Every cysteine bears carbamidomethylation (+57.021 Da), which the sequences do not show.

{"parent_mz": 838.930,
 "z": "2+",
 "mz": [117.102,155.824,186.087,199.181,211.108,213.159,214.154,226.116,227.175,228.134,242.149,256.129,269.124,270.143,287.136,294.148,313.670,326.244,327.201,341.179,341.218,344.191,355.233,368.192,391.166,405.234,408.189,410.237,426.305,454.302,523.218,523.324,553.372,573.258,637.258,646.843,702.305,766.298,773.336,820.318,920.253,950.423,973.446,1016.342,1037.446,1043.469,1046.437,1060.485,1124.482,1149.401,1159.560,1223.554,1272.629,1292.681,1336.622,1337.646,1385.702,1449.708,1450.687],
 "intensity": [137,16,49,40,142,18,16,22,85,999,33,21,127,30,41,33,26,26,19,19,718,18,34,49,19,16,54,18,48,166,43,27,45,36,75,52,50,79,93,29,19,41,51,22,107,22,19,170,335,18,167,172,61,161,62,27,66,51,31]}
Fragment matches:
  294.15 y2
  408.19 y3
  523.22 y4
  637.26 y5
  766.30 y6
  950.42 y8
  1037.45 y9
  1124.48 y10
  1223.55 y11
  1336.62 y12
  1449.71 y13
  228.13 b2
  341.22 b3
  454.30 b4
  553.37 b5
  344.19 y3-CH4SO
  391.17 y3-NH3
  573.26 y5-CH4SO
  702.31 y6-CH4SO
  773.34 y7-CH4SO
  820.32 y7-NH3
  1060.49 y10-CH4SO
  1159.56 y11-CH4SO
  211.11 b2-NH3
  426.31 a4
  199.18 int(LI-CO)
  213.16 int(IV)
  214.15 int(QL-CO)
  227.18 int(LI)
  242.15 int(QL)
  326.24 int(LIV)
  355.23 int(QLI)
Potential peptides:
  VQLIVSSIAENDNM[+15.9949]K (firm)
Mods: oxidation on M14 | Chemical formula: C70H121N19O26S | Monoisotopic mass: 1675.8451 Da | Matched intensity: 77% | Bonds covered: 11 of 14 | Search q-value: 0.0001 | Order not shown by the fragments: V1-Q2, I8-A9, M14-K15

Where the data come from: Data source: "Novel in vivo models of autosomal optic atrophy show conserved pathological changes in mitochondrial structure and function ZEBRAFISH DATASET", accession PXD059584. The material is from Danio rerio. The sample: material: larval heads. Cleaved with trypsin. For these measurements the instrument was Q Exactive. Multiply charged fragments may be listed at their singly charged m/z, since the data were charge-deconvoluted.